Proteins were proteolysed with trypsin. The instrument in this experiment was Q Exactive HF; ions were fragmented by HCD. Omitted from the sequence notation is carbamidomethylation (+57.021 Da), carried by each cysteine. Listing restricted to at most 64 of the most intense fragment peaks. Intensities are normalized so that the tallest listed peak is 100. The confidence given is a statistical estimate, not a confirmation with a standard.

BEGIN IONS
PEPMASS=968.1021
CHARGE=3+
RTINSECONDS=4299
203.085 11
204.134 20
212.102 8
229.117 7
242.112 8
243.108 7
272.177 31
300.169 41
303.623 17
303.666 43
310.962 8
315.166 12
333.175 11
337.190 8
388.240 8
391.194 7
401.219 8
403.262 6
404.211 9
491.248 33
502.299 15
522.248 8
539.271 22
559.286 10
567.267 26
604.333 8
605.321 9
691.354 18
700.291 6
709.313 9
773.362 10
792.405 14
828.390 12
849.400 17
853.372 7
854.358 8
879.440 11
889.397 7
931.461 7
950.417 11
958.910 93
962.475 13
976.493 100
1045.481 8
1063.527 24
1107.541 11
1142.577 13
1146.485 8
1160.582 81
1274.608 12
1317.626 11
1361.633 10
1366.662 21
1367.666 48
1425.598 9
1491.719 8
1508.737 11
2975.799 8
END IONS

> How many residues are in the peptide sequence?
27 amino acid residues.

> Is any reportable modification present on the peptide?
Yes, specifically oxidation on M10.

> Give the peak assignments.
{"204.134": "y2", "333.175": "y3", "404.211": "y4", "491.248": "y5", "604.333": "y6", "691.354": "y7", "792.405": "y8", "879.440": "y9", "976.493": "y10", "1063.527": "y11", "1160.582": "y12", "1274.608": "y13", "1361.633": "y14", "1508.737": "y15", "300.169": "b2", "401.219": "b3", "559.286": "b5", "889.397": "b8", "315.166": "y3-H2O", "1142.577": "y12-H2O", "1491.719": "y15-NH3", "1146.485": "b10-H2O", "272.177": "a2", "212.102": "internal NP"}

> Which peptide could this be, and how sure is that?
- LWTSASDQQM(+15.99)TEFSNPSPSTSISAEGK | high, 99%

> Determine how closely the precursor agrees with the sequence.
The error is -4.5 ppm relative to the theoretical m/z of 968.1064.

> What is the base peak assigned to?
You are looking at y10 at m/z 976.493, which corresponds to the last 10 residues (PSTSISAEGK), charge 1+.